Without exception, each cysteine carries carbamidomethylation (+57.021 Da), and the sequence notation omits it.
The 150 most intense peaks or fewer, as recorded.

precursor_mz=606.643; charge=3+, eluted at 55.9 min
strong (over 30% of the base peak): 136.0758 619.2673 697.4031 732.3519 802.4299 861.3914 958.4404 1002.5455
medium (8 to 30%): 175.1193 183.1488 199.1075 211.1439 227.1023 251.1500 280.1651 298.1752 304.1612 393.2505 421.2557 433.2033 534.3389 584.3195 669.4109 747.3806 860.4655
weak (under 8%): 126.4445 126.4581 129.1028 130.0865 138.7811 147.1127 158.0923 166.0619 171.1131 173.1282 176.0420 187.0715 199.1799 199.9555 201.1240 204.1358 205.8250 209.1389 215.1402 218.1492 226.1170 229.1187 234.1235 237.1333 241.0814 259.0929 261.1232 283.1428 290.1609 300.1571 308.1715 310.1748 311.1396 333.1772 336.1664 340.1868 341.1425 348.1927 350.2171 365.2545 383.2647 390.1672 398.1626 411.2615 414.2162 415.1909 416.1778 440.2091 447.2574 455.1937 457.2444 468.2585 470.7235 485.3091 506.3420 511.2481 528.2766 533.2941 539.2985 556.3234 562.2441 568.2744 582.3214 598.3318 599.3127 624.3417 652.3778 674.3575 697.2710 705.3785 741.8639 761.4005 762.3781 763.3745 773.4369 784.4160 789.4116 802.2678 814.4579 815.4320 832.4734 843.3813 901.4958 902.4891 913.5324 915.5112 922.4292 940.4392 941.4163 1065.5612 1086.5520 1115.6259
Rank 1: IHVALYYPELGEEER
Certainty: 99%
Molecular formula: C83H124N20O26
Explained intensity: 67%
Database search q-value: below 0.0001
Identified fragments: 175.1193 y1+ +R; 304.1612 y2+ +E; 433.2033 y3+ +E; 562.2441 y4+ +E; 619.2673 y5+ +G; 732.3519 y6+ +L; 861.3914 y7+ +E; 958.4404 y8+ +P; 251.1500 b2+ +IH; 350.2171 b3+ +V; 421.2557 b4+ +A; 534.3389 b5+ +L; 697.4031 b6+ +Y; 860.4655 b7+ +Y; 1086.5520 b9+ +PE; 158.0923 y1-NH3+; 415.1909 y3-H2O+; 416.1778 y3-NH3+; 843.3813 y7-H2O+; 940.4392 y8-H2O+; 941.4163 y8-NH3+; 470.7235 y8-H2O++; 506.3420 a5+; 669.4109 a6+; 832.4734 a7+; 171.1131 VA internal; 187.0715 GE internal; 199.1075 PE-CO internal; 209.1389 HV-CO internal; 227.1023 PE internal; 237.1333 HV internal; 241.0814 EE-H2O internal; 259.0929 EE internal; 261.1232 YP internal; 300.1571 ELG internal; 308.1715 HVA internal; 340.1868 PEL internal; 348.1927 ALY internal; 390.1672 YPE internal; 447.2574 VALY internal; 136.0758 immonium Y
Probable co-eluting peptide: PISIPTASLEGK (2+, m/z 606.84): 147.1127 y1+; 204.1358 y2+; 211.1439 b2+; 298.1752 b3+; 333.1772 y3+; 411.2615 b4+; 533.2941 y5+; 705.3785 y7+; 802.4299 y8+; 915.5112 y9+; 1002.5455 y10+; 1115.6259 y11+

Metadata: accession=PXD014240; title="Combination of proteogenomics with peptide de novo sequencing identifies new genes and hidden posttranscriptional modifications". Organism(s): Sordaria macrospora. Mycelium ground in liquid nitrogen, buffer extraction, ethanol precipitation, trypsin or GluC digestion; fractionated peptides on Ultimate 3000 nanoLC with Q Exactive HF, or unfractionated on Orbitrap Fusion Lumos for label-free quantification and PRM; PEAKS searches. Recorded for this sample: strain: R19027 (wild type); genotype: wild type; genome: PRJNA391581; material: mycelium; time: 7 days; medium: BMM liquid medium; method: trypsin digestion, pH 8. Protease: trypsin.